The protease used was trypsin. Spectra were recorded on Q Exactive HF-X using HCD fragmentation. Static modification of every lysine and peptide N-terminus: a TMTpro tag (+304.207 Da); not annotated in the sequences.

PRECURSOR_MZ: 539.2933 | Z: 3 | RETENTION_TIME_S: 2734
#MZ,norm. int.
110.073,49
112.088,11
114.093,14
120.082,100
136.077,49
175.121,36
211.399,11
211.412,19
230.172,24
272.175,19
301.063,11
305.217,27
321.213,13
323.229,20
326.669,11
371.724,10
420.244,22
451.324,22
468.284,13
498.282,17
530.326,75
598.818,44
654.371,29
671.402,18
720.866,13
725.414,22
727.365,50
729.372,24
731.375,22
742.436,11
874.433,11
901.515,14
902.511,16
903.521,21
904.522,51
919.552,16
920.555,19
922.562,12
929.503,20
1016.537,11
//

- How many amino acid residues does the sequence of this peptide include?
  Peptide length = 12 residues.

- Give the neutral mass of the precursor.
  It comes to 1614.858 Da, via (m/z − 1.00728) × 3.

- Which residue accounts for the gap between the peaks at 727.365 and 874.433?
  They sit 147.068 apart, and that matches phenylalanine (F) (residue mass 147.068).

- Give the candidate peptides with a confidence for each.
  DYSGFAGVSRPR
Estimated confidence: 0.99
Could also be: nothing close

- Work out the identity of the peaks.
  175.121 is y1, 272.175 is y2, 671.402 is y6, 742.436 is y7, 371.724 is y7++, 598.818 is y11++, 420.244 is b1, 727.365 is b4, 874.433 is b5, 498.282 is y4-NH3, 654.371 is y6-NH3, 725.414 is y7-NH3, 929.503 is y9-NH3, 1016.537 is y10-NH3, 112.088 is imm R-NH3, 120.082 is imm F, 136.077 is imm Y, 305.217 is intact tag

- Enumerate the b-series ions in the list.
  b1, b4 and b5.

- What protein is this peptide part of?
  Bcl-2-associated transcription factor 1 (Bclaf1, Q8K019), residues 784 to 795.